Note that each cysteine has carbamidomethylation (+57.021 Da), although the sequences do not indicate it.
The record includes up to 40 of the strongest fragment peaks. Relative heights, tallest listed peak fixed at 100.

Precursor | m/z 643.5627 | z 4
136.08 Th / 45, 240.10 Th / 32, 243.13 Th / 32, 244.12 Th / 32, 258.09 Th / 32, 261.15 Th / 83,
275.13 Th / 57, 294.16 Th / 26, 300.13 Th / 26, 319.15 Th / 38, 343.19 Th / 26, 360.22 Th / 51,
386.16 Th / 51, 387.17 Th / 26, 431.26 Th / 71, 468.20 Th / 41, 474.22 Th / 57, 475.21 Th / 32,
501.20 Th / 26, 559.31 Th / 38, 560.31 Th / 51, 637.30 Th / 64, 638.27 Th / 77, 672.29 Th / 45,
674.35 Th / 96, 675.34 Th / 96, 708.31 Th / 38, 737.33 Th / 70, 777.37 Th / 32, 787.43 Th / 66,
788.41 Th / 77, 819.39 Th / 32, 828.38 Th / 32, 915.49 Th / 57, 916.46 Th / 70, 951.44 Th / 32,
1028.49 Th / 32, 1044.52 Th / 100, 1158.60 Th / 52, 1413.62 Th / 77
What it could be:
1) HHQAYVTNYNNALEQLDQAVNK picked at isotope +1 - doubtful
2) HHQ(+0.98)AYVTNYNNALEQLDQAVNK - doubtful
3) HHQAYVTNYNN(+0.98)ALEQLDQAVNK - doubtful
4) HHQAYVTNYN(+0.98)NALEQLDQAVNK - doubtful
Neutral mass: 2570.222 Da (M+1 peak)
Ions assigned (top candidate):
136.08 Th / 45 <immonium Y>, 240.10 Th / 32 <?>, 243.13 Th / 32 <int LE>, 244.12 Th / 32 <?>, 258.09 Th / 32 <?>, 261.15 Th / 83 <y2>,
275.13 Th / 57 <b2>, 294.16 Th / 26 <?>, 300.13 Th / 26 <int NNA>, 319.15 Th / 38 <b5++>, 343.19 Th / 26 <?>, 360.22 Th / 51 <y3>,
386.16 Th / 51 <b3-NH3>, 387.17 Th / 26 <?>, 431.26 Th / 71 <y4>, 468.20 Th / 41 <?>, 474.22 Th / 57 <b4>, 475.21 Th / 32 <?>,
501.20 Th / 26 <?>, 559.31 Th / 38 <y5>, 560.31 Th / 51 <y5 isotope>, 637.30 Th / 64 <?>, 638.27 Th / 77 <?>, 672.29 Th / 45 <?>,
674.35 Th / 96 <y6>, 675.34 Th / 96 <?>, 708.31 Th / 38 <?>, 737.33 Th / 70 <?>, 777.37 Th / 32 <?>, 787.43 Th / 66 <y7>,
788.41 Th / 77 <?>, 819.39 Th / 32 <b7-H2O>, 828.38 Th / 32 <b14++>, 915.49 Th / 57 <y8>, 916.46 Th / 70 <?>, 951.44 Th / 32 <b8>,
1028.49 Th / 32 <?>, 1044.52 Th / 100 <y9>, 1158.60 Th / 52 <?>, 1413.62 Th / 77 <b12>

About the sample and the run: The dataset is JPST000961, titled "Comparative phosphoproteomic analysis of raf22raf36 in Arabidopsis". The sample under study is from Arabidopsis thaliana. The study examines how the Raf-like kinases Raf36 and Raf22, which act downstream of SnRK2 kinases, shape abscisic acid (ABA) signalling in Arabidopsis. Phosphoproteomes of wild-type and raf22raf36-1 double mutant plants were compared to find proteins phosphorylated downstream of these kinases. Digestion protease: trypsin. Measured on TripleTOF 5600.